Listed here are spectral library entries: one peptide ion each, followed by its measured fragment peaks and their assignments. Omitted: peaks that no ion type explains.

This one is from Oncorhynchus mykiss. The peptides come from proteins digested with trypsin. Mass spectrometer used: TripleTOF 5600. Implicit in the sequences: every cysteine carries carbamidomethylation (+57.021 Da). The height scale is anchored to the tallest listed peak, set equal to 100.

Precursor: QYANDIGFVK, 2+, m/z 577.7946
246.183 / 30 y2
264.133 / 16 a2
274.116 / 20 b2-H2O
450.274 / 71 y4
563.352 / 56 y5
574.230 / 49 b5-H2O
575.209 / 49 b5-NH3
678.380 / 47 y6
744.334 / 49 b7-H2O
775.390 / 13 y7-NH3
792.421 / 100 y7
845.451 / 20 y8-H2O
891.389 / 49 b8-H2O
991.435 / 13 b9-NH3
1026.528 / 20 y9
Estimated probability: 0.99

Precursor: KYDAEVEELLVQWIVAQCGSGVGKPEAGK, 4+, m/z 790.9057
204.138 / 6 y2
213.161 / 8 internal LV
228.137 / 12 internal VQ
272.176 / 17 internal WI-CO
275.174 / 17 y3
287.152 / 12 internal QW-CO
300.172 / 16 internal WI
315.145 / 10 internal QW
341.220 / 7 internal LVQ
399.241 / 8 internal WIV
404.213 / 5 y4
482.717 / 7 b8++
483.256 / 8 y5-H2O
501.266 / 81 y5
579.280 / 6 a5
607.274 / 19 b5
629.363 / 10 y6
637.814 / 10 y13++
686.385 / 34 y7
706.347 / 27 b6
779.408 / 23 y16++
785.456 / 6 y8
835.381 / 28 b7
842.481 / 22 y9
929.507 / 14 y10
936.476 / 12 y18++
946.407 / 5 b8-H2O
964.428 / 100 b8
986.007 / 6 y19++
986.531 / 35 y11
1033.559 / 13 y20-H2O++
1077.508 / 77 b9
1146.559 / 35 y12
1190.590 / 84 b10
1257.597 / 17 y13-NH3
1274.611 / 12 y13
1289.663 / 31 b11
1345.662 / 20 y14
1417.722 / 19 b12
1444.731 / 49 y15
1743.884 / 34 y17
Estimated probability: 0.99